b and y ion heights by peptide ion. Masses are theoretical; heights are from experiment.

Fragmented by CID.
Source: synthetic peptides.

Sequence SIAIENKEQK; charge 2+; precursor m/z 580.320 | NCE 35
- (201.123,21) [b2]
- (272.160,29) [b3]
- (275.171,6) [y2]
- (378.716,1) [b7(2+)]
- (385.245,11) [b4]
- (388.201,2) [y6(2+)]
- (404.214,7) [y3]
- (443.237,4) [b8(2+)]
- (444.743,12) [y7(2+)]
- (480.261,100) [y8(2+)]
- (507.267,3) [b9(2+)]
- (514.287,18) [b5]
- (536.803,2) [y9(2+)]
- (628.330,1) [b6]
- (646.352,25) [y5]
- (756.425,8) [b7]
- (775.394,62) [y6]
- (885.468,10) [b8]
- (888.479,31) [y7]
- (959.516,53) [y8]
- (1013.526,21) [b9]

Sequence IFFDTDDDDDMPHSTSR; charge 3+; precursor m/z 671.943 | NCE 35
- (261.160,8) [b2]
- (262.151,1) [y2]
- (294.148,1) [y5(2+)]
- (363.199,1) [y3]
- (408.228,3) [b3]
- (450.231,1) [y4]
- (465.709,1) [y8(2+)]
- (523.255,3) [b4]
- (580.735,1) [y10(2+)]
- (624.303,1) [b5]
- (638.249,3) [y11(2+)]
- (684.342,3) [y6]
- (695.762,7) [y12(2+)]
- (746.286,12) [y13(2+)]
- (803.800,20) [y14(2+)]
- (815.383,2) [y7]
- (877.334,100) [y15(2+)]
- (950.868,8) [y16(2+)]

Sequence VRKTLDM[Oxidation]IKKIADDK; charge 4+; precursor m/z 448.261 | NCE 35
- (128.762,2) [b3(3+)]
- (147.113,3) [y1]
- (262.140,21) [y2]
- (345.195,3) [y6(2+)]
- (357.219,5) [b6(2+)]
- (377.167,2) [y3]
- (384.272,3) [b3]
- (398.213,2) [y10(3+)]
- (410.585,15) [b10(3+)]
- (430.737,2) [b7(2+)]
- (465.785,2) [y8(2+)]
- (471.959,2) [b12(3+)]
- (487.279,3) [b8(2+)]
- (510.301,100) [b13(3+)]
- (512.289,1) [y13(3+)]
- (539.302,3) [y9(2+)]
- (548.643,24) [b14(3+)]
- (551.326,7) [b9(2+)]
- (561.288,7) [y5]
- (564.322,2) [y14(3+)]
- (596.816,3) [y10(2+)]
- (598.404,4) [b5]
- (615.374,4) [b10(2+)]
- (653.358,1) [y11(2+)]
- (689.383,2) [y6]
- (713.430,2) [b6]

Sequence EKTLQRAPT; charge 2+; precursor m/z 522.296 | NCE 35
- (217.118,40) [y2]
- (258.145,10) [b2]
- (288.155,7) [y3]
- (300.671,3) [b5(2+)]
- (359.193,10) [b3]
- (414.240,13) [b7(2+)]
- (444.257,57) [y4]
- (457.775,33) [y8(2+)]
- (462.767,100) [b8(2+)]
- (472.277,40) [b4]
- (572.315,37) [y5]
- (600.335,3) [b5]
- (685.399,30) [y6]
- (756.436,3) [b6]
- (786.447,83) [y7]
- (827.473,30) [b7]
- (924.526,13) [b8]

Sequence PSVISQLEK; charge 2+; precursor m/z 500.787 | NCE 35
- (147.113,2) [y1]
- (185.092,19) [b2]
- (276.155,5) [y2]
- (284.160,29) [b3]
- (389.239,7) [y3]
- (397.245,23) [b4]
- (408.745,1) [y7(2+)]
- (484.277,3) [b5]
- (517.298,7) [y4]
- (604.330,85) [y5]
- (612.335,4) [b6]
- (717.414,100) [y6]
- (725.419,5) [b7]
- (816.483,85) [y7]
- (854.462,11) [b8]
- (903.515,48) [y8]

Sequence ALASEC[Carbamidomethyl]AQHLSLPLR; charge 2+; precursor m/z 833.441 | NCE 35
- (288.203,2) [y2]
- (343.198,3) [b4]
- (385.256,72) [y3]
- (418.261,2) [y7(2+)]
- (472.240,3) [b5]
- (498.340,33) [y4]
- (517.809,1) [y9(2+)]
- (541.258,1) [b10(2+)]
- (584.774,1) [b11(2+)]
- (585.372,100) [y5]
- (597.824,22) [y10(2+)]
- (632.271,4) [b6]
- (662.346,11) [y11(2+)]
- (698.456,62) [y6]
- (703.308,5) [b7]
- (705.862,51) [y12(2+)]
- (741.380,48) [y13(2+)]
- (797.922,14) [y14(2+)]
- (835.515,5) [y7]
- (963.573,43) [y8]
- (968.425,42) [b9]
- (1034.611,36) [y9]
- (1081.510,70) [b10]
- (1168.542,33) [b11]
- (1194.641,42) [y10]
- (1281.626,58) [b12]
- (1323.684,12) [y11]
- (1378.678,1) [b13]
- (1410.716,11) [y12]
- (1481.753,6) [y13]
- (1491.762,14) [b14]

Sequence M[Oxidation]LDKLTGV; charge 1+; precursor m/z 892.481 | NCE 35
- (261.127,6) [b2]
- (376.154,22) [b3]
- (389.239,2) [y4]
- (504.249,35) [b4]
- (517.334,21) [y5]
- (617.333,100) [b5]
- (632.361,20) [y6]
- (718.380,93) [b6]
- (745.445,4) [y7]
- (775.402,37) [b7]

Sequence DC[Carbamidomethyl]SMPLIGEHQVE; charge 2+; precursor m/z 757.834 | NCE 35
- (276.065,6) [b2]
- (349.659,1) [y6(2+)]
- (363.097,10) [b3]
- (375.187,1) [y3]
- (462.743,4) [y8(2+)]
- (494.137,8) [b4]
- (511.269,3) [y9(2+)]
- (512.246,10) [y4]
- (570.744,2) [b10(2+)]
- (576.790,3) [y10(2+)]
- (591.190,3) [b5]
- (620.306,3) [y11(2+)]
- (634.774,6) [b11(2+)]
- (641.289,7) [y5]
- (684.308,34) [b12(2+)]
- (698.310,65) [y6]
- (700.321,11) [y12(2+)]
- (704.274,12) [b6]
- (811.394,16) [y7]
- (817.358,30) [b7]
- (874.380,9) [b8]
- (924.479,3) [y8]
- (1003.422,7) [b9]
- (1021.531,100) [y9]
- (1140.481,2) [b10]
- (1152.572,8) [y10]
- (1239.604,12) [y11]
- (1268.540,2) [b11]
- (1367.608,3) [b12]

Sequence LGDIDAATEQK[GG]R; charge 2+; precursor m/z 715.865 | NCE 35
- (286.140,25) [b3]
- (399.224,7) [b4]
- (417.257,18) [y2]
- (459.244,4) [y7(2+)]
- (514.251,24) [b5]
- (516.757,4) [y8(2+)]
- (545.315,40) [y3]
- (573.299,19) [y9(2+)]
- (585.288,16) [b6]
- (628.810,4) [b11(2+)]
- (630.813,14) [y10(2+)]
- (656.325,23) [b7]
- (659.323,20) [y11(2+)]
- (674.358,46) [y4]
- (757.373,8) [b8]
- (775.406,100) [y5]
- (846.443,76) [y6]
- (886.415,10) [b9]
- (917.480,63) [y7]
- (1014.474,12) [b10]
- (1032.507,69) [y8]
- (1145.591,3) [y9]
- (1256.612,12) [b11]
- (1260.618,1) [y10]